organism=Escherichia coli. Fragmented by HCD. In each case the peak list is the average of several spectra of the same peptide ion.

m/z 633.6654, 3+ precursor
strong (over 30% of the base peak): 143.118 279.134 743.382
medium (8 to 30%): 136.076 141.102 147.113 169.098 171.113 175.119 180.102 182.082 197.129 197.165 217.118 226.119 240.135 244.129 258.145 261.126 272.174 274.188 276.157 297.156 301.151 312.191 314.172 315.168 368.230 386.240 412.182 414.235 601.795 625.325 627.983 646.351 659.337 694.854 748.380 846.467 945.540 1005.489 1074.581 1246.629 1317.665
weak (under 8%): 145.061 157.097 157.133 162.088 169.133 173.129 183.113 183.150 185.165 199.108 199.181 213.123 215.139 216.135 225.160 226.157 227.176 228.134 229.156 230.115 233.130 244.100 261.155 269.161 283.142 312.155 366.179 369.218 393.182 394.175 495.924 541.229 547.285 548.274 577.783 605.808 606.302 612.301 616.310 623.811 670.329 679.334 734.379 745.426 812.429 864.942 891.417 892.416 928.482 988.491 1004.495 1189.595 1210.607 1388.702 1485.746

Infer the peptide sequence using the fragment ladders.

The precursor appears at m/z 633.6654 with charge 3+; its neutral mass is 1897.974 Da.

Here is the y series, read from the C-terminus and starting from water plus a proton (19.018):
y1 147.113: +128.095 = K
y2 276.157: +129.044 = E
y4 547.285: +271.128 = perhaps D + R (order unknown)
y5 646.351: +99.066 = V
y6 745.426: +99.075 = V
y7 846.467: +101.041 = T
y8 945.540: +99.073 = V
y9 1074.581: +129.041 = E
y11 1246.629: +172.048 = perhaps D + G (order unknown)
y12 1317.665: +71.036 = A
y13 1388.702: +71.037 = A
y14 1485.746: +97.044 = P
MH+ - last y ion: 413.24 = residues not identified by this step

From the N-terminus, the b series, with one proton (1.007) as its origin:
b2 171.113: +170.106 = perhaps A + V, or G + L/I (order unknown)
b3 258.145: +87.032 = S
b4 315.168: +57.023 = G
b5 414.235: +99.067 = V

Sequence with mass gaps: <gap 170.106>SGVPAA<gap 172.048>EVTVV<gap 271.128>EK.

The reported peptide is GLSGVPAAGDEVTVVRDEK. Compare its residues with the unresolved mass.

170.106: GL, 170.106 by calculation
172.048: GD, 172.048 by calculation
271.128: RD, 271.128 by calculation
Its calculated mass is 1897.975 Da, and the precursor gives 1897.974.

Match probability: 99%
What each peak is: y14++ (743.382), a2+ (143.118), y7+ (846.467), int(PA) (169.098), a5+ (386.240), b2+ (171.113), b4-H2O+ (297.156), b3-H2O+ (240.135), y11+ (1246.629), y12++ (659.337), int(SGV-H2O) (226.119), int(PA-CO) (141.102), y12+ (1317.665), b3+ (258.145), int(PAAGD) (412.182), y8+ (945.540), b4+ (315.168), y9+ (1074.581), y2+ (276.157), int(SGV) (244.129), b5+ (414.235), y1+ (147.113), y13++ (694.854), y5+ (646.351), int(VP) (197.129), b17++ (812.429), y13+ (1388.702), y14-H2O++ (734.379), y4+ (547.285), y6+ (745.426), int(VP-CO) (169.133), int(PAAGDE) (541.229), y17++ (864.942), y14+ (1485.746), int(SG) (145.061), int(GV) (157.097)